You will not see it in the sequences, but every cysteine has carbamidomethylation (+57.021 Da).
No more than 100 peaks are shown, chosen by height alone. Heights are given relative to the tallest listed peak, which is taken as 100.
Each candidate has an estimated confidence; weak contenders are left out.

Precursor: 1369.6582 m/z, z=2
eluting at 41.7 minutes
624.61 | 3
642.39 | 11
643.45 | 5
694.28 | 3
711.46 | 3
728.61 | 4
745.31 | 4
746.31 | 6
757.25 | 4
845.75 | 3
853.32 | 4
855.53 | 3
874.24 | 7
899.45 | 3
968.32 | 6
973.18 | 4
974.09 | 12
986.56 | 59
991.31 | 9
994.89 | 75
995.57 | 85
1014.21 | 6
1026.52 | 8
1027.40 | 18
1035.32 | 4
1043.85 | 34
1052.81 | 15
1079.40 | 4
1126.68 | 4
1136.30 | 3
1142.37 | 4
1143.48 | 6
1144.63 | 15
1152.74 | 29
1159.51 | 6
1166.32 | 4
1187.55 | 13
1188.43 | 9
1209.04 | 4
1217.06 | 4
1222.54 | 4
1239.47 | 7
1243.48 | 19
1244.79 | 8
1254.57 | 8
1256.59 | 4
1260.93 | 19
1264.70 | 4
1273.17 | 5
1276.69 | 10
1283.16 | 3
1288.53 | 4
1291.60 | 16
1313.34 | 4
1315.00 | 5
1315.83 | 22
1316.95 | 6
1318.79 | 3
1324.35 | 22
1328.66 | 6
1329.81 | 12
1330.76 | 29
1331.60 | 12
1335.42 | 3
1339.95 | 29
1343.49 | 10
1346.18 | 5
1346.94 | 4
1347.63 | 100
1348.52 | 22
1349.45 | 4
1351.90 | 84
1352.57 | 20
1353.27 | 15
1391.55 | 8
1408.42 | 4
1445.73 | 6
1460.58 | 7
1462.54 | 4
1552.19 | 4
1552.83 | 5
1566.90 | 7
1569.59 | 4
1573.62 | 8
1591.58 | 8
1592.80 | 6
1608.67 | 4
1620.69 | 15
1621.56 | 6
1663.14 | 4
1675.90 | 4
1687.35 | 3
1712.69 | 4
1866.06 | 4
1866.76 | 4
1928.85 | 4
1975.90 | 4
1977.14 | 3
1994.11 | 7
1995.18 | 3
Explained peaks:
- y6, 745.31
- y7-H2O, 855.53
- b9, 991.31
- y16(2+), 994.89
- y9, 1027.40
- y17(2+), 1052.81
- y19(2+), 1152.74
- y10, 1187.55
- y10 iso1, 1188.43
- y20(2+), 1217.06
- y21(2+), 1260.93
- b11, 1276.69
- y11, 1347.63
- y11 iso1, 1348.52
- b12, 1391.55
- y12, 1462.54
- y13-H2O, 1573.62
- y13, 1591.58
- b17-H2O, 1975.90
Best candidate: FASEAEDKIREDCCPGKPLNVFR - 0.99
Mods: only the fixed ones
Formula: C117H184N34O38S2
Precursor mass error: +2.4 ppm
Share of listed intensity explained: 31%
Backbone bonds with an ion: 12 of 22
Protein's organism: Homo sapiens
Neutral mass: 2737.302 Da

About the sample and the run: The sample was prepared from Homo sapiens. Experimental condition: material: cultured cells; health: colorectal cancer; mixed cell lines: SW480 (non-metastatic) and SW620 (metastatic). Protease: trypsin. MS instrument: LTQ Orbitrap Velos. Low-resolution MS/MS; allow 0.5 m/z on fragment masses.